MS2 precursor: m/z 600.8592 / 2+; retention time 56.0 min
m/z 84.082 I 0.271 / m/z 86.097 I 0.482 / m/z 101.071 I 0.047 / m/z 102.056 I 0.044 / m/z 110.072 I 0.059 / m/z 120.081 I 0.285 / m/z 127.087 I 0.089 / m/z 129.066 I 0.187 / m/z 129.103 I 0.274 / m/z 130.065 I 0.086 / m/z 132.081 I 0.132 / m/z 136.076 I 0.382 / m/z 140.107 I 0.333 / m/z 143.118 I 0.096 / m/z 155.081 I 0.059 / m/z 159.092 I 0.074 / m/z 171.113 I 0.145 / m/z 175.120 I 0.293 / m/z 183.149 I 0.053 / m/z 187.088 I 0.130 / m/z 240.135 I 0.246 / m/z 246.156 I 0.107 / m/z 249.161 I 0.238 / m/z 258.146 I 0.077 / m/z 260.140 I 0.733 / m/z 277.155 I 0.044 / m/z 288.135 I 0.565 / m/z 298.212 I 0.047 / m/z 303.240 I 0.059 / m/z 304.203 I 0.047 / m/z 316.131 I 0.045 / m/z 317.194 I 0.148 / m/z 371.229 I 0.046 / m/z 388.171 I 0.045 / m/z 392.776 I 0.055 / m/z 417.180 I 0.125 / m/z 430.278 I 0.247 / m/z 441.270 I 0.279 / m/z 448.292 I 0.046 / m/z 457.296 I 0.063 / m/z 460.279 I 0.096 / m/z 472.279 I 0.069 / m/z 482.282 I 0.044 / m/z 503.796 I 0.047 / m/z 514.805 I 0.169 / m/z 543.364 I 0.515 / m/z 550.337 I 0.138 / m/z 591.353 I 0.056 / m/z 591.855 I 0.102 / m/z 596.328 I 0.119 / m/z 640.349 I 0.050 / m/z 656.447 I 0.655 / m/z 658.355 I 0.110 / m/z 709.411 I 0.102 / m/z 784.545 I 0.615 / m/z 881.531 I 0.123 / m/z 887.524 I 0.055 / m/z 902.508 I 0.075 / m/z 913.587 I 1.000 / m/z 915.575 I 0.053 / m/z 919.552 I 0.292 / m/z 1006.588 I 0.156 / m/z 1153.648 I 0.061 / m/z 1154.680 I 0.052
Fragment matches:
- y1 +R, 175.120
- y2 +A, 246.156
- y3 +A, 317.194
- y4 +L, 430.278
- y5 +L, 543.364
- y6 +L, 656.447
- y7 +K, 784.545
- y7++, 392.776
- y8 +E, 913.587
- y8++, 457.296
- y9++ +W, 550.337
- b2 +TW, 288.135
- b3 +E, 417.180
- b5 +KL, 658.355
- y8-H2O++, 448.292
- b5-H2O, 640.349
- a2, 260.140
- parent-H2O++, 591.855
- internal EK-H2O, 240.135
- internal EK, 258.146
- internal LLA, 298.212
- internal WE, 316.131
- internal EKL, 371.229
- immonium K-NH3, 84.082
- immonium L/I, 86.097
- immonium E, 102.056
- immonium W, 159.092
Match: TWEKLLLAAR
Match confidence: 0.99
Molecular formula: C56H93N15O14
Monoisotopic mass: 1199.7026 Da
Cleavages seen: 9 of 9
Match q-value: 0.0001
Precursor neutral mass: 1199.704 Da
Residues whose order the peaks leave open: none
Likely also present: LYGPTNFSPIINHVAR (3+, m/z 600.33): b2 277.155, y4 482.282, y5 596.328, y6 709.411, y8 919.552, y9 1006.588, y10 1153.648

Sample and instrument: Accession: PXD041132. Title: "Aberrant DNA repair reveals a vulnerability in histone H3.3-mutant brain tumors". The sample derives from Homo sapiens. Cleaved with trypsin. Setup: Q Exactive HF, HCD.